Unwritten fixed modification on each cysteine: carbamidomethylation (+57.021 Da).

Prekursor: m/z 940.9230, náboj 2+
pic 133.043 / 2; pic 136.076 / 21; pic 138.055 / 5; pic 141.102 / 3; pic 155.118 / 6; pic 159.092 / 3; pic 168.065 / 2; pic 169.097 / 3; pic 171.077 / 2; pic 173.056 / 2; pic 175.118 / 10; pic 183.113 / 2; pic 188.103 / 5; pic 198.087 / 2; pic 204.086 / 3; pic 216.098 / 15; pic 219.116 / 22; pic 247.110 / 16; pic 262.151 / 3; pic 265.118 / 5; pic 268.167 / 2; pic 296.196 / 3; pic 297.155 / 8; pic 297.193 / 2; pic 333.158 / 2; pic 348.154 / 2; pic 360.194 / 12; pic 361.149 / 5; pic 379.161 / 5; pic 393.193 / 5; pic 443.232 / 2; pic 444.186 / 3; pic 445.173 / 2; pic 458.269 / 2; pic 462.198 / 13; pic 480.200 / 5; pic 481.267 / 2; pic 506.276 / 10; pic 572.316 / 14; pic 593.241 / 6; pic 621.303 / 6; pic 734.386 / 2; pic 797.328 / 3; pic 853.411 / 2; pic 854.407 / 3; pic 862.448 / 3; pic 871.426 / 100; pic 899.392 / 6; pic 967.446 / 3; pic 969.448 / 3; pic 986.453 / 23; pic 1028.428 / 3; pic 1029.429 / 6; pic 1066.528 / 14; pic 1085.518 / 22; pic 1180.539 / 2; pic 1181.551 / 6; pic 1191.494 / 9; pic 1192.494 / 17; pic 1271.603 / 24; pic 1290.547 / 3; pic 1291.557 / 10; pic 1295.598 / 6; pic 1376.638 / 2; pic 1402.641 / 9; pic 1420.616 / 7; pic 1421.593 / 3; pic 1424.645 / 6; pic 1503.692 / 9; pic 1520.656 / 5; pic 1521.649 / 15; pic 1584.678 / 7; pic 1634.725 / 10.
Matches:
1. PAQCENDGFQIDIMSR | 99%
Formula: C77H121N23O28S2
Calculated mass: 1879.8193 Da
Error: +6.5 ppm
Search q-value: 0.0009
Protein match: Uncharacterized protein (DPMN_145644, A0A9D4J1D9)
Location: 174-189
Precursor neutral mass: 1879.831 Da
Order taken from the database: P1-A2, G8-F9
Fragment assignments:
1066.528 y9
506.276 y4
175.118 y1
297.155 b3
1584.678 y13
1181.551 y10
1295.598 y11
621.303 y5
1424.645 y12
393.193 y3
862.448 y7
141.102 a2
169.097 b2
262.151 y2
734.386 y6
133.043 immonium C(cam)

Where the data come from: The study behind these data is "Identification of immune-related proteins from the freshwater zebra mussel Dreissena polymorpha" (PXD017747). In terms of species, the sample is from Dreissena polymorpha. enzyme=trypsin. The mass spectrometer used for acquisition was Q Exactive HF.